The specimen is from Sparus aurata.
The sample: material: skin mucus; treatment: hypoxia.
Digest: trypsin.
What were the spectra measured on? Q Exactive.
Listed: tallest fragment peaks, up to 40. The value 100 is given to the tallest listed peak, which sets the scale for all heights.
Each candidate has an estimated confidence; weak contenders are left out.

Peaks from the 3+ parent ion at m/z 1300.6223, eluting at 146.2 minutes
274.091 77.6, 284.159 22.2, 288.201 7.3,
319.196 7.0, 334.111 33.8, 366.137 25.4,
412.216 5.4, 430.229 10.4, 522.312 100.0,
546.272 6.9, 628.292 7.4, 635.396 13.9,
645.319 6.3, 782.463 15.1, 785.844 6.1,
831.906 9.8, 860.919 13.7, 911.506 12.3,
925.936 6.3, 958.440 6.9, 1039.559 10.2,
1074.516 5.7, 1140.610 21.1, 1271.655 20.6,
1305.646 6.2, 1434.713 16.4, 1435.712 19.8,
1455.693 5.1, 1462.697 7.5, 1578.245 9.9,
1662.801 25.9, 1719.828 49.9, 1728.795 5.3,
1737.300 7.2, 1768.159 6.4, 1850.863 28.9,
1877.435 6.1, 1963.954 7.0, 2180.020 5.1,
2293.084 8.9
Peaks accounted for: b3-H2O = 284.159, y2 = 288.201, b4-H2O = 412.216, b4 = 430.229, y4 = 522.312, b6-NH3 = 628.292, y5 = 635.396, b6 = 645.319, y6 = 782.463, y13 2+ = 831.906, y7 = 911.506, y15 2+ = 925.936, b9-H2O = 958.440, y8 = 1039.559, y9 = 1140.610, y10 = 1271.655, y11 = 1434.713, y11 M+1 = 1435.712, y25 2+ = 1462.697, y13 = 1662.801, y14 = 1719.828, y15 = 1850.863, y16 = 1963.954, y19 = 2293.084
Top candidate: STLQNTTTEGMQTTLNTNLMGPMYMTQEFLPHLR
Confidence: 99%
Could also be: n/a
Modifications: none
Calculated monoisotopic mass: 3898.8362 Da
Bond coverage: 17 of 33
Stretches of unproven order: S1-Q4, N5-T6, T7-E9, G10-L15, N16-N18, P22-M23, P31-H32, L33-R34